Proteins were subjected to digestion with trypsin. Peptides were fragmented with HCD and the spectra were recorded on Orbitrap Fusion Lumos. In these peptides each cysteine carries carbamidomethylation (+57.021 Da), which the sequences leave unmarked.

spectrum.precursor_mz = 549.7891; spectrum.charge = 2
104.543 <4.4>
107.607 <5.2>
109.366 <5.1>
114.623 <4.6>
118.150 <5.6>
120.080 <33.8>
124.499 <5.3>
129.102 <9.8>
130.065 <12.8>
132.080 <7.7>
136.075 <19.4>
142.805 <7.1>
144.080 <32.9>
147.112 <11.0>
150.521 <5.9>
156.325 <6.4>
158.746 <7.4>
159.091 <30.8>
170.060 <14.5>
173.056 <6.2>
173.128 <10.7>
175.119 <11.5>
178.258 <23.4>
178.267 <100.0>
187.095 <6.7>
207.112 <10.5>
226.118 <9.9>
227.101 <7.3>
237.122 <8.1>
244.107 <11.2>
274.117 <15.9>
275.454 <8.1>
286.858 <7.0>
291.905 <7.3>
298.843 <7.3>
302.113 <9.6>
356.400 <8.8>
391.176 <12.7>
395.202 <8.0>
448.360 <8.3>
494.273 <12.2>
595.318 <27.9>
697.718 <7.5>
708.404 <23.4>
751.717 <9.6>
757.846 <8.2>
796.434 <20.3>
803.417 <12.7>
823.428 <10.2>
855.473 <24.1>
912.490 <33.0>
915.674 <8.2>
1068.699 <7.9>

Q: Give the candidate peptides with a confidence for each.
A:
1. WGFITVGYR [99%]

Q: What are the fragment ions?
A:
ion	m/z
imm F	120.08
imm Y	136.08
imm W	159.09
y1	175.12
b2	244.11
b3	391.18
y3	395.20
y4	494.27
y5	595.32
y6	708.40
y7	855.47
y8	912.49

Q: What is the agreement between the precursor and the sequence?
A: The deviation from the calculated m/z of 549.7902 is -2.0 ppm.

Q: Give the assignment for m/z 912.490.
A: For m/z 912.490, the assignment is y8: the last 8 residues (GFITVGYR), charge 1+.